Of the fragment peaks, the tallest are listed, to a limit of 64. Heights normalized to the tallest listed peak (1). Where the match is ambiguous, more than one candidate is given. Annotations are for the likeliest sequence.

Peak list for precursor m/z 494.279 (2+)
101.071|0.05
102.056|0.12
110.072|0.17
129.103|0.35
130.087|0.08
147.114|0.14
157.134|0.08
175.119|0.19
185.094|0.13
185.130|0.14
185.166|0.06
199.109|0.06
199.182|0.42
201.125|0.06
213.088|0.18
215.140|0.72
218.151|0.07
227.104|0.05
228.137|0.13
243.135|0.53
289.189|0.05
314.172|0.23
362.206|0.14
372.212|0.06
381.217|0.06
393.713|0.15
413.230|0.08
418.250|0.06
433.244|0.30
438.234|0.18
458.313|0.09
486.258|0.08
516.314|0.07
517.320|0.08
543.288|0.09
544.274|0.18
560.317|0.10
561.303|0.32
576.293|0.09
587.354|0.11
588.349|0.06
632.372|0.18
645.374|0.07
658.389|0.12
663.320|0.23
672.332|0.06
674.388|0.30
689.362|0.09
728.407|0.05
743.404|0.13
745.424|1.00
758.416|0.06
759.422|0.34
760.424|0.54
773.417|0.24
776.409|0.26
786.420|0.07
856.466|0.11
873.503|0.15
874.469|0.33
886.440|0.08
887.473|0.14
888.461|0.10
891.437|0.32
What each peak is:
Imm-Q	101.071
Imm-E	102.056
y1-H2O+	129.103
y1-NH3+	130.087
y1+	147.114
AL-CO internal	157.134
AL internal	185.130
y2-NH3+	201.125
a2+	215.140
y2+	218.151
b2+	243.135
b3+	314.172
y4+	362.206
y5+	433.244
y6-H2O+	543.288
y6-NH3+	544.274
y6+	561.303
y7+	674.388
y8+	745.424
y9-H2O+	856.466
y9+	874.469
Best hit: LEALQAGSAK
Probability correct: 99%
Modified residues: none; Formula: C42H74N12O15; Calculated mass: 986.5397 Da; Explained intensity: 47%; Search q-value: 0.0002; Protein: Anthranilate phosphoribosyltransferase (trpD, A0A8S0WPN4); Taxon: Acididesulfobacillus acetoxydans; Measured neutral mass: 986.543 Da; Residues whose order the peaks leave open: G7-S8

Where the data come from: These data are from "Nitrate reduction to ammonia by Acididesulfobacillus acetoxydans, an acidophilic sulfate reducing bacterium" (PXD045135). Sample organism: Acididesulfobacillus acetoxydans. The sample: strain: DSM 29876; material: cells; medium: anoxic basal medium with glycerol and yeast extract; time: mid-exponential phase; treatment: nitrate as electron acceptor (20 mM nitrate). enzyme=trypsin. The spectra come from Orbitrap Exploris 480, and fragmentation was by HCD.